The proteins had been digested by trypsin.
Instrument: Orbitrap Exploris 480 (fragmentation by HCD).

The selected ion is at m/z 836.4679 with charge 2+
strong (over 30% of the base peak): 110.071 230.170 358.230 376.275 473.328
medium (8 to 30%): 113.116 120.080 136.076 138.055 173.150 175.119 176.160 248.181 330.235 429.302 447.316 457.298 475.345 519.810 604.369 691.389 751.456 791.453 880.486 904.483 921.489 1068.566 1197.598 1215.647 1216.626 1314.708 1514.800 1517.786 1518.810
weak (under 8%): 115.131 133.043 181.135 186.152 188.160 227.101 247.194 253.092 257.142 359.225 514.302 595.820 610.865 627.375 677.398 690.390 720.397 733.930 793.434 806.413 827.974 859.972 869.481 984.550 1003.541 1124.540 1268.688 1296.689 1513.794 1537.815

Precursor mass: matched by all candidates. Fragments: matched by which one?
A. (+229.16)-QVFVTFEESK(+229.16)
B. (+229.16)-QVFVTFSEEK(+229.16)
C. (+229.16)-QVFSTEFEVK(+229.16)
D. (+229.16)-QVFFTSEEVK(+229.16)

Result: C, (+229.16)-QVFSTEFEVK(+229.16). b and y ions that find a matching peak: 8 for A, 8 for B, 14 for C and 10 for D.

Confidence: 0.99
Peak assignments: 230.170 tag ion; 376.275 y1; 358.230 b1; 120.080 Imm-F; 475.345 y2; 457.298 b2; 604.369 b3; 1068.566 b7; 921.489 b6; 330.235 a1; 1197.598 b8; 751.456 y4; 1314.708 y9; 429.302 a2; 880.486 y5; 1215.647 y8; 691.389 b4; 1296.689 b9